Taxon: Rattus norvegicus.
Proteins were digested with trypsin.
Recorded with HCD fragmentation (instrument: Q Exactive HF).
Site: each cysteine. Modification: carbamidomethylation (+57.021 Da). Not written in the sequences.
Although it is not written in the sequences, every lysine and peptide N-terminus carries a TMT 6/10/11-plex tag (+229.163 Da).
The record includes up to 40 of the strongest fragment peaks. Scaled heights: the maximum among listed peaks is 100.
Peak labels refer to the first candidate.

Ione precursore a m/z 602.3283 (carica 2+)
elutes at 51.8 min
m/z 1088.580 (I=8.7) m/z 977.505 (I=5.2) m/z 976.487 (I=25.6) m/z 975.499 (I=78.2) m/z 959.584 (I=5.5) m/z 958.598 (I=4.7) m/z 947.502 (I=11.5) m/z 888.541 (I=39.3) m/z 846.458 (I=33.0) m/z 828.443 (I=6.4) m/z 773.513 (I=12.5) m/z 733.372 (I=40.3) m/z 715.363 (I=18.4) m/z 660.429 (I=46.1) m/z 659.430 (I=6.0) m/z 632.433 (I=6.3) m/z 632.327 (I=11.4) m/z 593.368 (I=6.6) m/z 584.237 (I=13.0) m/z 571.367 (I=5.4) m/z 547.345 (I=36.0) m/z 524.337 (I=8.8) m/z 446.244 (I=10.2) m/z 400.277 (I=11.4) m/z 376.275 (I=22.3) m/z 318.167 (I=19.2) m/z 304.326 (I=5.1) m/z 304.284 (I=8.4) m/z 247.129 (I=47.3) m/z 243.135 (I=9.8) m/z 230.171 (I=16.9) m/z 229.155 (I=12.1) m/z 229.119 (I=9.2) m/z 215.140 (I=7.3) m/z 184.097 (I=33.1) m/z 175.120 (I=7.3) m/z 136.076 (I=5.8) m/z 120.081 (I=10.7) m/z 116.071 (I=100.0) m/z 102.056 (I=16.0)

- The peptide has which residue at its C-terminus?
  Proline, written P.

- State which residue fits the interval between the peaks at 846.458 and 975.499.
  The gap amounts to 129.041; the matching residue is glutamate (E) at residue mass 129.043.

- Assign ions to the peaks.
  116.071 = y1+ +P; 229.155 = y2+ +L; 446.244 = b2+ +SE; 632.327 = b3+ +W; 733.372 = b4+ +T; 846.458 = b5+ +L; 975.499 = b6+ +E; 1088.580 = b7+ +L; 715.363 = b4-H2O+; 828.443 = b5-H2O+; 947.502 = a6+; 215.140 = internal TL; 243.135 = internal LE; 102.056 = imm E; 230.171 = tag ion

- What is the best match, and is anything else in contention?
  SEWTLELP (firm, 99%)

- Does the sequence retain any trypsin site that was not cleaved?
  No missed cleavages.

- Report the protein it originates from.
  Branched-chain-amino-acid aminotransferase, cytosolic (Bcat1, P54690), residues 404 to 411; number of other genes with the same peptide: 1.

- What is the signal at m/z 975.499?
  At m/z 975.499 the ion is b6+, which denotes the first 6 residues (SEWTLE), charge 1+.